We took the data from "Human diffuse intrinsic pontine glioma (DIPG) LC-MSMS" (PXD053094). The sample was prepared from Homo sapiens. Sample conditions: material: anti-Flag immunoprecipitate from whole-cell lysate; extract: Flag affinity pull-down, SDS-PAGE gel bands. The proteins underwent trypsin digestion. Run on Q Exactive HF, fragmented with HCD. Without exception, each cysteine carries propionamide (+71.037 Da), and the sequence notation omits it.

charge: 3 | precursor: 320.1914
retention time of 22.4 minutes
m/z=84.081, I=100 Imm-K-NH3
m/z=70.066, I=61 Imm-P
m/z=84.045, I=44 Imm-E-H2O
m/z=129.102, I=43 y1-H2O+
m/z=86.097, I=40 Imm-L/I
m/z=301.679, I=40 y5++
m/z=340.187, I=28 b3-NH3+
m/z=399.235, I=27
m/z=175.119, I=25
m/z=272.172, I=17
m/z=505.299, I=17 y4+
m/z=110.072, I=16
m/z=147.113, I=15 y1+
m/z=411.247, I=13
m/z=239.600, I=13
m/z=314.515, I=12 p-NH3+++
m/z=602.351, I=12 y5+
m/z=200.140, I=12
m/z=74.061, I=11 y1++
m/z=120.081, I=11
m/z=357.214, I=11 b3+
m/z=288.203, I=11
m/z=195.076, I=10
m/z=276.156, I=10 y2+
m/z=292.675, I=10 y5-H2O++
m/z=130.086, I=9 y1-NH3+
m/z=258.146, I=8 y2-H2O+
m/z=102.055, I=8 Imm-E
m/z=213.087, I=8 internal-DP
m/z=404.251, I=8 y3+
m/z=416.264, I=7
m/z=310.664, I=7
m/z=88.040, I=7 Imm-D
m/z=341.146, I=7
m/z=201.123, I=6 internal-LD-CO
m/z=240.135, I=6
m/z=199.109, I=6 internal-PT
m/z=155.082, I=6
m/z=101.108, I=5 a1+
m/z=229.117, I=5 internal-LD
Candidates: {"KLDPTKEK": 0.99}
Chemical formula: C42H75N11O14; Calculated mass: 957.5495 Da; Precursor mass error: +3.0 ppm; Share of listed intensity explained: 74%; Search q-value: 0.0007; Protein's organism: Homo sapiens; Stretches of unproven order: K1-D3